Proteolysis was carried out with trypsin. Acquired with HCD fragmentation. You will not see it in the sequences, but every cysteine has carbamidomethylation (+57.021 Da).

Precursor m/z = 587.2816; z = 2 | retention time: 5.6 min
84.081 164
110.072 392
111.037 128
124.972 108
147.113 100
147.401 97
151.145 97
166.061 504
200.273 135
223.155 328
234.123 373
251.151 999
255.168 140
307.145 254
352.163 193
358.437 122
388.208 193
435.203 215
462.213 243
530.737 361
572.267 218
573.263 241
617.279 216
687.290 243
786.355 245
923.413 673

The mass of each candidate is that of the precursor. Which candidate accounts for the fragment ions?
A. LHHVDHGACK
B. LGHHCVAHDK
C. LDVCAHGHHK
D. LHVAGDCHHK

LHHVDHGACK, listed as A. Number of matched b and y ions: 11 for A, 2 for B, 2 for C and 5 for D.

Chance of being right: 99%
Annotation: immonium K-NH3 84.081 | immonium H 110.072 | y1+ 147.113 | a2+ 223.155 | b2+ 251.151 | y2+ 307.145 | internal HVD 352.163 | b3+ 388.208 | y4+ 435.203 | y8++ 462.213 | y9++ 530.737 | y5+ 572.267 | y6+ 687.290 | y7+ 786.355 | y8+ 923.413